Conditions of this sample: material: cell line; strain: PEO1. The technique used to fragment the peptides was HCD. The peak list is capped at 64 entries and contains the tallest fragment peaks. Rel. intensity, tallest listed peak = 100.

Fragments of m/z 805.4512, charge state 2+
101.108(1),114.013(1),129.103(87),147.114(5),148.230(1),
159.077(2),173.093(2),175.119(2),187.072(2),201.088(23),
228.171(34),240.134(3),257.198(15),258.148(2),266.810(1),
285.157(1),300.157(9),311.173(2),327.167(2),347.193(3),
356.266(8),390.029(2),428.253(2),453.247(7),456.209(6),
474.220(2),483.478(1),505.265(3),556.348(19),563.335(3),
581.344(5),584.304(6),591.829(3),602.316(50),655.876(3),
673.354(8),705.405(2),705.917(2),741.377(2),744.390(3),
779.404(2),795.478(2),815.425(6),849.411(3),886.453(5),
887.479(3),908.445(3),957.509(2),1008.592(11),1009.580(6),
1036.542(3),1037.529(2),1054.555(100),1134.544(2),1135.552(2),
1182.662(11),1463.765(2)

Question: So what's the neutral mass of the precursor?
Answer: Result 1608.888 Da; calc: (m/z − 1.00728) × 2.

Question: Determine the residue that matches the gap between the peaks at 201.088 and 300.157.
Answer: Observed 99.069, residue mass 99.068, matched to valine (V).

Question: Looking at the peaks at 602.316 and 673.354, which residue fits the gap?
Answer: The gap is 71.038, which matches alanine (A), residue mass 71.037.

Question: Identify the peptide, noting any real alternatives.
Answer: AEVKKPAAAAAPGTAEK
Probability correct: 0.99
Other candidates: n/a

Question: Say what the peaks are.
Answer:
147.11,y(1)
347.19,y(3)
505.27,y(5)
602.32,y(6)
673.35,y(7)
744.39,y(8)
815.43,y(9)
886.45,y(10)
957.51,y(11)
1054.56,y(12)
1182.66,y(13)
591.83,y(13)^2+
655.88,y(14)^2+
705.41,y(15)^2+
201.09,b(2)
300.16,b(3)
428.25,b(4)
556.35,b(5)
795.48,b(8)
1008.59,b(11)
1463.77,b(16)
129.10,y(1)-18
258.15,y(2)-18
584.30,y(6)-18
1036.54,y(12)-18
1037.53,y(12)-17
173.09,a(2)
159.08,GT internal
228.17,VK internal
240.13,PAA internal
257.20,KK internal
285.16,AAAA internal
311.17,PAAA internal
327.17,APGT internal
356.27,VKK internal
453.25,PAAAAA internal
456.21,PGTAE internal
101.11,K immonium

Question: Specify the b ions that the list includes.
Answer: b2, b3, b4, b5, b8, b11 and b16.

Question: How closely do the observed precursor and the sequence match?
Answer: Calculation gives m/z 805.4490, hence an error of +2.7 ppm.